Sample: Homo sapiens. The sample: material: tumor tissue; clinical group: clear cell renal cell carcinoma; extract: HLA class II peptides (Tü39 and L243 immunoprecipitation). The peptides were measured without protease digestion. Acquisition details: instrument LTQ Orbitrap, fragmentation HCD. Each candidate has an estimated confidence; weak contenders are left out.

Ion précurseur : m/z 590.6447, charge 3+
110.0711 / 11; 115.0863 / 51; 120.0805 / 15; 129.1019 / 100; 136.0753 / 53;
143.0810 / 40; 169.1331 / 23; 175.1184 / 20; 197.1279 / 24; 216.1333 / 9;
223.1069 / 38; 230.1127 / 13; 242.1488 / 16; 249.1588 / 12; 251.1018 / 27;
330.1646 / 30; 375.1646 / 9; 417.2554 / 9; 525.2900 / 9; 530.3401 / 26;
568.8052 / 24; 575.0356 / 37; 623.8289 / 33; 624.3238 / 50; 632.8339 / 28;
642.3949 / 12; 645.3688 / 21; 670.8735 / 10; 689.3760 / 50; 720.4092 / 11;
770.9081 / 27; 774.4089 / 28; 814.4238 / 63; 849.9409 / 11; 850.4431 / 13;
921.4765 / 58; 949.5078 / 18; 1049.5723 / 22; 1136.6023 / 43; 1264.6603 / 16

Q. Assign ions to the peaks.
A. 175.1184 is y1 | 417.2554 is y3 | 530.3401 is y4 | 645.3688 is y5 | 774.4089 is y6 | 921.4765 is y7 | 1049.5723 is y8 | 525.2900 is y8++ | 1136.6023 is y9 | 568.8052 is y9++ | 1264.6603 is y10 | 632.8339 is y10++ | 689.3760 is y11++ | 770.9081 is y12++ | 814.4238 is y13++ | 849.9409 is y14++ | 143.0810 is b2 | 230.1127 is b3 | 623.8289 is y10-H2O++ | 624.3238 is y10-NH3++ | 375.1646 is b4-H2O | 115.0863 is a2 | 216.1333 is internal-SK | 223.1069 is internal-SY-CO | 242.1488 is internal-IQ | 251.1018 is internal-SY | 120.0805 is immonium F | 136.0753 is immonium Y | 850.4431 is y14++ M+1

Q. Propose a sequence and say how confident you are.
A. AASYIQSKFEDLNKR
Posterior probability: 99%

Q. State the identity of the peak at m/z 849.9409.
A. The annotation at m/z 849.9409 is y14++, which stands for the last 14 residues (ASYIQSKFEDLNKR), charge 2+.

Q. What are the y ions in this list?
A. y1, y3, y4, y5, y6, y7, y8, y9, y10, y11, y12, y13 and y14.

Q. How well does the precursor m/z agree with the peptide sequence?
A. Referenced to the computed m/z of 590.6442, the error is +0.8 ppm.

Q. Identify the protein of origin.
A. Guanine nucleotide-binding protein G(i) subunit alpha-2 (GNAI2, P04899), residues 300 to 314.